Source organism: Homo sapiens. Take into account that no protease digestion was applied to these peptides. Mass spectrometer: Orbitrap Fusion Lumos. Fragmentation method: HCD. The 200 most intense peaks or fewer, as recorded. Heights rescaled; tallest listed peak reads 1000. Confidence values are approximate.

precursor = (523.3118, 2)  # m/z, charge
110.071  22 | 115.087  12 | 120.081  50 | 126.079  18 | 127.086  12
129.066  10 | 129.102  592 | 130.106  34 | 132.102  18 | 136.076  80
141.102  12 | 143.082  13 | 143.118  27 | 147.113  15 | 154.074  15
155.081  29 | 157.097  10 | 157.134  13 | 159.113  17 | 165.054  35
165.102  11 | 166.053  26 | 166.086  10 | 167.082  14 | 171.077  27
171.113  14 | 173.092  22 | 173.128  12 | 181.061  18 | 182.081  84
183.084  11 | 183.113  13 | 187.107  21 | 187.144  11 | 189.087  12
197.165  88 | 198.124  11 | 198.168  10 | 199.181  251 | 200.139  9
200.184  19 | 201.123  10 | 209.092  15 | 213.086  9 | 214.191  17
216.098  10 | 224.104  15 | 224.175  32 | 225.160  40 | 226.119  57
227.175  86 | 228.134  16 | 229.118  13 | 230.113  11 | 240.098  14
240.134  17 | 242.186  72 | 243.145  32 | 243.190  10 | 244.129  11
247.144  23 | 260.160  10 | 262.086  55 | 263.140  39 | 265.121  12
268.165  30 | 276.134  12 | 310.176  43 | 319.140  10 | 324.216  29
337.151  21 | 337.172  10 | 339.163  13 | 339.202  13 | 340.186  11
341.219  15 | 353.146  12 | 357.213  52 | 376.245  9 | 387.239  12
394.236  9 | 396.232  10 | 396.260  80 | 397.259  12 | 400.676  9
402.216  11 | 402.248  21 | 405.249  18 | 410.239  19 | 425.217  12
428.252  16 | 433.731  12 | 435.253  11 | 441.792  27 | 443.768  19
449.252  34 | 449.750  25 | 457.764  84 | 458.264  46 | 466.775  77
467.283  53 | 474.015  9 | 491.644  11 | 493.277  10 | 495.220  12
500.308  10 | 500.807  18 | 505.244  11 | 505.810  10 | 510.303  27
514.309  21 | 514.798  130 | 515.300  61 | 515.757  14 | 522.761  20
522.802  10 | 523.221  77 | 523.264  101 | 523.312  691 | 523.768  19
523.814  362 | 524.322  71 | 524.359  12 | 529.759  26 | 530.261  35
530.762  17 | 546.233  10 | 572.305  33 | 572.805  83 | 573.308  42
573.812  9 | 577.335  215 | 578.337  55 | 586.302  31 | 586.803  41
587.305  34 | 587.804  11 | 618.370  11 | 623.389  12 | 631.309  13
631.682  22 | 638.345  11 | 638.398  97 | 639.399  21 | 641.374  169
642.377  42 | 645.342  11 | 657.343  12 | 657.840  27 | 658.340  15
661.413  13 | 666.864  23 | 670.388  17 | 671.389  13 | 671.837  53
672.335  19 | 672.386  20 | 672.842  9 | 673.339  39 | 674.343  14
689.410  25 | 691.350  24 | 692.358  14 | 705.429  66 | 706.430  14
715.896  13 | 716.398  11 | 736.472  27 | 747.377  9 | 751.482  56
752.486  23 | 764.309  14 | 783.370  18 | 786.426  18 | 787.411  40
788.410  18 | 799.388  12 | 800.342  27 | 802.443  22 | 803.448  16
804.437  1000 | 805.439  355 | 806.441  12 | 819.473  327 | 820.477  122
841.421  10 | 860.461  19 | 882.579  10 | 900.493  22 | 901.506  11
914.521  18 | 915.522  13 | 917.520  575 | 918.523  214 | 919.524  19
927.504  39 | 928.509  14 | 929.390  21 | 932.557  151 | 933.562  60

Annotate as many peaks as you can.
y1 +L at 132.102, y2 +Q at 260.160, y3 +P at 357.213, y4 +A at 428.252, y6 +GR at 641.374, y7 +Y at 804.437, y8 +L at 917.520, b2 +KL at 242.186, b3 +Y at 405.249, b5 +GR at 618.370, b6 +A at 689.410, b8 +PQ at 914.521, b8 2+ at 457.764, y3-H2O at 339.202, y3-NH3 at 340.186, y4-H2O at 410.239, y7-NH3 at 787.411, y8-NH3 at 900.493, b2-H2O at 224.175, b2-NH3 at 225.160, b3-H2O at 387.239, b6-NH3 at 672.386, b8-NH3 2+ at 449.252, a2 at 214.191, a6 at 661.413, p-H2O 2+ at 514.309, p-NH3 2+ at 514.798, p 2+ at 523.312, imm Y at 136.076, b2 iso1 at 243.190, b8-NH3 2+ iso1 at 449.750, b8 2+ iso1 at 458.264, p-NH3 2+ iso1 at 515.300, p 2+ iso1 at 523.814, y6 iso1 at 642.377, y7-NH3 iso1 at 788.410, y7 iso1 at 805.439, y7 iso2 at 806.441, b8 iso1 at 915.522, y8 iso1 at 918.523, y8 iso2 at 919.524

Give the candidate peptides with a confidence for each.
KLYGRAPQL
Match confidence: near certain, 99%
Probably co-isolated: LLNKPGLKY, charge 2, m/z 523.32; its peaks: y1 at 182.081, b2 at 227.175, y2 at 310.176, b3 at 341.219, y5 at 577.335, b6 at 623.389, y6 at 705.429, b7 at 736.472, y7 at 819.473, y8 at 932.557